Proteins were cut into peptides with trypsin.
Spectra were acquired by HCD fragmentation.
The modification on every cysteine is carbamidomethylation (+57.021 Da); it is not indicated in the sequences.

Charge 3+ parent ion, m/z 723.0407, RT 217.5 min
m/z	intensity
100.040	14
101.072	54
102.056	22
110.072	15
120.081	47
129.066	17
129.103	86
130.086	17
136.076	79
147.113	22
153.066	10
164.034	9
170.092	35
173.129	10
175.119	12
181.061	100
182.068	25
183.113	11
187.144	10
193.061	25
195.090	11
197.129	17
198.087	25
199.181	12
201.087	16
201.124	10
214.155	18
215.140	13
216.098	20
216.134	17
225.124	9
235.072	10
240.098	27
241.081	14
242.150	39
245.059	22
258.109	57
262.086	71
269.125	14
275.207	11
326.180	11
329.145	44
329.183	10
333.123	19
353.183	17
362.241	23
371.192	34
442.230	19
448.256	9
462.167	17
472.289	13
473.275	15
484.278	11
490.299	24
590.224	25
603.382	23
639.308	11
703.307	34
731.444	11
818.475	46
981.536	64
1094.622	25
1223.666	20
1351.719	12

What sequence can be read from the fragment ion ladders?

From precursor m/z 723.0407 and charge 3+, the neutral mass comes to 2166.100 Da.

For the y series, read from the C-terminus and start from water plus a proton (19.018):
y1 147.113: +128.095 = K
y2 275.207: +128.094 = K
y3 362.241: +87.034 = S
y4 490.299: +128.058 = Q
y5 603.382: +113.083 = L/I
y6 731.444: +128.062 = Q
y7 818.475: +87.031 = S
y8 981.536: +163.061 = Y
y9 1094.622: +113.086 = L/I
y10 1223.666: +129.044 = E
y11 1351.719: +128.053 = Q
Intact peptide (MH+) less the final y ion: 815.39 = residues left unassigned

b series, read from the N-terminus, beginning at a proton (1.007):
b2 262.086: +261.079 = maybe C(+57.02) + T, or M(+15.99) + N; order not shown
b3 333.123: +71.037 = A
b4 462.167: +129.044 = E
b5 590.224: +128.057 = Q
b6 703.307: +113.083 = L/I

Between the cleavages of b 703.307 and y 1351.719, by the precursor mass: 113.09 = L/I

The steps fix (261.079 Da)AEQLLQELYSQLQSKK, where a mass stands for residues that they leave open. Each L may be isoleucine.

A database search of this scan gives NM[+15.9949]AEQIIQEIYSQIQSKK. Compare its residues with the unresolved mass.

261.079 Da is NM[+15.9949], whose residues add up to 261.078.
Its calculated mass is 2166.099 Da, and the precursor gives 2166.100.

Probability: 99%
Matched peaks:
ion	m/z
imm(Q)	101.07
imm(E)	102.06
y1-H2O	129.10
y1-NH3	130.09
imm(Y)	136.08
y1	147.11
b2-CH4SO	198.09
b2-NH3	245.06
b2	262.09
b3-CH4SO	269.13
y2	275.21
internal AEQ	329.15
internal SQI	329.18
b3	333.12
internal EQI-H2O	353.18
y3	362.24
internal EQI	371.19
internal AEQI	442.23
b4	462.17
y4-H2O	472.29
y4-NH3	473.28
internal EQII	484.28
y4	490.30
b5	590.22
y5	603.38
b6-CH4SO	639.31
b6	703.31
y6	731.44
y7	818.48
y8	981.54
y9	1094.62
y10	1223.67
y11	1351.72